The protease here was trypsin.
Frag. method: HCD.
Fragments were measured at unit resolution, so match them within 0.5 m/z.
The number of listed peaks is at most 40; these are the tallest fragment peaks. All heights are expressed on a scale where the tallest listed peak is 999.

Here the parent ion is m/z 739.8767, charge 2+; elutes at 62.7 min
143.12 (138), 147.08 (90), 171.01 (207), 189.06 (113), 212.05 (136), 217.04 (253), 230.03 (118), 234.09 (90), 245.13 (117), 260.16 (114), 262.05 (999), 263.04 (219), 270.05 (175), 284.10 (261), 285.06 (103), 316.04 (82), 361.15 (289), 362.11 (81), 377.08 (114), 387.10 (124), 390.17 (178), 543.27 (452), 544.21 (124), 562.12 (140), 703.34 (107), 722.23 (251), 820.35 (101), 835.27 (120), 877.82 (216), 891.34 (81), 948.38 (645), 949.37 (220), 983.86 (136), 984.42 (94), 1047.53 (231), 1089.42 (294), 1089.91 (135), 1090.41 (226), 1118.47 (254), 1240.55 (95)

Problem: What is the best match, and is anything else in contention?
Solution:
#1 FNVAVGSTC[+57.0215]PWLK, probability 99%

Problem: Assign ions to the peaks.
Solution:
147.08: y1
234.09: a2
245.13: b2-NH3
260.16: y2
262.05: b2
361.15: b3
362.11: b3 M+1
543.27: y4
544.21: y4 M+1
703.34: y5
891.34: y7
948.38: y8
949.37: y8 M+1
1047.53: y9
1118.47: y10

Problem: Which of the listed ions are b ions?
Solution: b2 and b3.

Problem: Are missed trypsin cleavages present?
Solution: Missed sites: 0.

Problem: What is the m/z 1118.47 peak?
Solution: mz=1118.47; ion=y10; description=the last 10 residues (AVGSTCPWLK), charge 1+

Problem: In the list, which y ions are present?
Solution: y1, y2, y4, y5, y7, y8, y9 and y10.